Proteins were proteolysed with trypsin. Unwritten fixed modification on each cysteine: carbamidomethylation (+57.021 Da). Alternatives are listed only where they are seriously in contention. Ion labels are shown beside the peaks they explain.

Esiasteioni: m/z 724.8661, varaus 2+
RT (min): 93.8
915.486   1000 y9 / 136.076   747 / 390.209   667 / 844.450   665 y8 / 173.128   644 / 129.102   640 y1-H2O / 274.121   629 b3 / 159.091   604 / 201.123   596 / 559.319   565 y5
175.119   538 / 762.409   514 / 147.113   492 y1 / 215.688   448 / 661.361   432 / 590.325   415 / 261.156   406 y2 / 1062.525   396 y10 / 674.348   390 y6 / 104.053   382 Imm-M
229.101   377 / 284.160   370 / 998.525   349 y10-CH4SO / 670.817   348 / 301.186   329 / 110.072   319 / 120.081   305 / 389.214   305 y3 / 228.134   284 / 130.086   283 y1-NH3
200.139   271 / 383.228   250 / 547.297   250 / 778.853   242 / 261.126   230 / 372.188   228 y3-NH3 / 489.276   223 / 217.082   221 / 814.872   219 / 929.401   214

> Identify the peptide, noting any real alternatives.
AAMLM[+15.9949]AGLDGIQNK [secure, 99%]

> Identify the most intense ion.
The annotation at m/z 915.486 is y9, which stands for the last 9 residues (AGLDGIQNK), charge 1+.

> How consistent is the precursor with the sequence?
Compared with the calculated m/z (724.8654), the error amounts to +0.9 ppm.

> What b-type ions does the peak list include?
b3.

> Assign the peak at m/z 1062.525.
The identity of the m/z 1062.525 peak is y10: the last 10 residues (MAGLDGIQNK), charge 1+.